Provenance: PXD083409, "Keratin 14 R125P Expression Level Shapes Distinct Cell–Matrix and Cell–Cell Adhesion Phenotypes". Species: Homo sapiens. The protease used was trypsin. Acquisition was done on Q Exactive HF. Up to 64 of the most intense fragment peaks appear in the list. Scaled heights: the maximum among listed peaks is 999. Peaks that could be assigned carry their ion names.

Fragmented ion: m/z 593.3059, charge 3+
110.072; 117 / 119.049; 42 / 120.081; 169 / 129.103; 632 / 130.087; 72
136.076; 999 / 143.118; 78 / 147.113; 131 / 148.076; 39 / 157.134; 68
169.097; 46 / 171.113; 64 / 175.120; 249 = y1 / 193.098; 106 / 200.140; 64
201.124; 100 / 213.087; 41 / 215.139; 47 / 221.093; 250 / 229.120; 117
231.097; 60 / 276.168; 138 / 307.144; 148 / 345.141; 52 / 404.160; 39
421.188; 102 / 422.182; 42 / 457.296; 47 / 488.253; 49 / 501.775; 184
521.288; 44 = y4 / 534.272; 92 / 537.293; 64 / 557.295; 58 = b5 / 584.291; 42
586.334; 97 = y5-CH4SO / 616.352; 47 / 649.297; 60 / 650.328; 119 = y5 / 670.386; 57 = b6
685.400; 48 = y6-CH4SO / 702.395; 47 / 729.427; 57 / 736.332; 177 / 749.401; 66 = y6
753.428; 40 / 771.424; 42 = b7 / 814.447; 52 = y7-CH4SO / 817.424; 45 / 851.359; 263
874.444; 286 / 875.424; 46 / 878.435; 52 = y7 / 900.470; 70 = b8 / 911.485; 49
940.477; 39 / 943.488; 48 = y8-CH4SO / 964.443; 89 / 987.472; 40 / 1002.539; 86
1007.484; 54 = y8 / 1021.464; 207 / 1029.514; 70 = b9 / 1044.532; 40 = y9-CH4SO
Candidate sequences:
1) KLEGELTEEVEM[Oxidation]AKR (0.90)
Mods: oxidation on M12
Molecular formula: C74H128N20O28S
Calculated monoisotopic mass: 1776.8928 Da
Mass error: +1.7 ppm
Bonds covered: 8 of 14
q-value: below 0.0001
Source protein: Structural maintenance of chromosomes protein 1A (SMC1A, Q14683)
Position in protein: 454-468
Precursor neutral mass: 1776.896 Da
Order not shown by the fragments: K1-E5, M12-K14